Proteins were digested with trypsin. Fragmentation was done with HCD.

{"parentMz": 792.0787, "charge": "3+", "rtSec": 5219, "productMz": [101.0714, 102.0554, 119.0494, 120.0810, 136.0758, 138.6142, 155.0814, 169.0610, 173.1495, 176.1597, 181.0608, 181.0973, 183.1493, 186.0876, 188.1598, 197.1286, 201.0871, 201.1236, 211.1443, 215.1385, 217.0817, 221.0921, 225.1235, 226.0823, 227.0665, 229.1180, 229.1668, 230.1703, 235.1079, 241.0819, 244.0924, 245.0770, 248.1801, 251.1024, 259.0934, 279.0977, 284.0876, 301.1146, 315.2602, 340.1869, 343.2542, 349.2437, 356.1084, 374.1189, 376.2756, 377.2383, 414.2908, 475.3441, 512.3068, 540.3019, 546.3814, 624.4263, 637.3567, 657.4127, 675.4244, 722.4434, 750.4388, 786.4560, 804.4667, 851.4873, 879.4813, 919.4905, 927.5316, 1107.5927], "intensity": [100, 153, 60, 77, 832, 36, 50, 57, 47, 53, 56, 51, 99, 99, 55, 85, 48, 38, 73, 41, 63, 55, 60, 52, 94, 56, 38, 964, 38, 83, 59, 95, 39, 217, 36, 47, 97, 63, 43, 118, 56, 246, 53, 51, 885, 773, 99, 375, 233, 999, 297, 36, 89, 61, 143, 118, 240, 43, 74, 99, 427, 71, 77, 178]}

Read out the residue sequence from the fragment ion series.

The precursor ion (m/z 792.0787, charge 3+) has a neutral mass of 2373.214 Da.

Beginning at water plus a proton (19.018), read the y ions from the C-terminus:
y1 376.2756: +357.2578 = K(+229.16)
y2 475.3441: +99.0685 = V
y3 546.3814: +71.0373 = A
y4 675.4244: +129.0430 = E
y5 804.4667: +129.0423 = E
y6 919.4905: +115.0238 = D
Whole peptide (MH+) minus the last y ion: 1454.73 = an unassigned stretch

b series | from N-terminus | start H+ (1.007):
b1 377.2383: +376.2310 = F with the terminal +229.16
b2 540.3019: +163.0636 = Y
b3 637.3567: +97.0548 = P
b4 750.4388: +113.0821 = L/I
b5 879.4813: +129.0425 = E
b7 1107.5927: +228.1114 = perhaps D + L/I, or E + V, or M + P (order unknown)

Between the cleavages of b 1107.5927 and y 919.4905, by the precursor mass: 348.15 = an unassigned stretch

Reading, N- to C-terminus: [TMT6plex]-FYPLE[228.1114][348.15]DEEAVK[TMT6plex] (unresolved stretches are given as masses). L is written for L/I.

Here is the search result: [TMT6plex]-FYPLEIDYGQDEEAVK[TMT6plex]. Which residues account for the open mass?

228.1114: ID, 228.111 by calculation
348.15: YGQ, 348.143 by calculation
Peptide mass: 2373.215 Da (calculated).

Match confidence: 0.99
Labelled peaks: Q immonium = 101.07; E immonium = 102.06; F immonium = 120.08; Y immonium = 136.08; PL-CO internal = 183.15; GQ internal = 186.09; EA internal = 201.09; ID-CO internal = 201.12; PL internal = 211.14; DE-CO internal = 217.08; YG internal = 221.09; DE-H2O internal = 227.07; ID internal = 229.12; intact tag = 230.17; EE-H2O internal = 241.08; QD internal = 244.09; DE internal = 245.08; DY-CO internal = 251.10; EE internal = 259.09; DY internal = 279.10; GQD internal = 301.11; PLE internal = 340.19; a1 = 349.24; DEE-H2O internal = 356.11; DEE internal = 374.12; y1 = 376.28; b1 = 377.24; y2 = 475.34; a2 = 512.31; b2 = 540.30; y3 = 546.38; b3 = 637.36; y4-H2O = 657.41; y4 = 675.42; a4 = 722.44; b4 = 750.44; y5-H2O = 786.46; y5 = 804.47; a5 = 851.49; b5 = 879.48; y6 = 919.49; b7 = 1107.59